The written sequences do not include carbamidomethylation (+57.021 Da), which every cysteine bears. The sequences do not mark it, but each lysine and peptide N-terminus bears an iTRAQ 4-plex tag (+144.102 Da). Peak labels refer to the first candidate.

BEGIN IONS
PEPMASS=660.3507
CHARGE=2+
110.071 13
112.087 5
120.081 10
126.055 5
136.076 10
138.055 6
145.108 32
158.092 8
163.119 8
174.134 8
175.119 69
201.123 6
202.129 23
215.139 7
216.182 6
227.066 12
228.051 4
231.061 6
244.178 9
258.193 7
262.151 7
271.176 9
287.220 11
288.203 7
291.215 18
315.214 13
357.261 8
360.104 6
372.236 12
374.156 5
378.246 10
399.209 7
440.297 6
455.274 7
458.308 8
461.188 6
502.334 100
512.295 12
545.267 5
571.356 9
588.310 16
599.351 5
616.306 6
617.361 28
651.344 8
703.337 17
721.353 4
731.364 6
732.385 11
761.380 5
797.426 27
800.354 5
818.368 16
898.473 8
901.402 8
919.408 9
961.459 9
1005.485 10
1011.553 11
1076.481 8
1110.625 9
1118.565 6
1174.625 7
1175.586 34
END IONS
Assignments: 175.119 = y1 | 288.203 = y2 | 502.334 = y4 | 617.361 = y5 | 732.385 = y6 | 1005.485 = y9 | 1118.565 = y10 | 202.129 = b1 | 315.214 = b2 | 372.236 = b3 | 588.310 = b5 | 703.337 = b6 | 818.368 = b7 | 919.408 = b8 | 158.092 = y1-NH3 | 271.176 = y2-NH3 | 599.351 = y5-H2O | 455.274 = b4-H2O | 800.354 = b7-H2O | 901.402 = b8-H2O | 174.134 = a1 | 287.220 = a2 | 651.344 = p-H2O++ | 215.139 = int(TL) | 231.061 = int(DD) | 112.087 = imm(R-NH3) | 145.108 = tag ion
Peptide call: GLGTDDN(deam)TLIR, 99%
Modifications: deamidation on N7; Chemical formula: C52[13C]3H94N15[15N]O21; Error: +1.4 ppm; Matched intensity: 57%; Bonds covered: 9 of 10; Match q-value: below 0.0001; From protein: Annexin A4 (Anxa4, P97429); Species: Mus musculus; Neutral mass: 1318.687 Da

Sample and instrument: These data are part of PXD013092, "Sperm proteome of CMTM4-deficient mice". The sample was prepared from Mus musculus. Conditions of this sample: material: sperm; itraq mix: Cmtm4 knockout and wild type. Cleaved with trypsin. The experiment used Q Exactive as its mass spectrometer.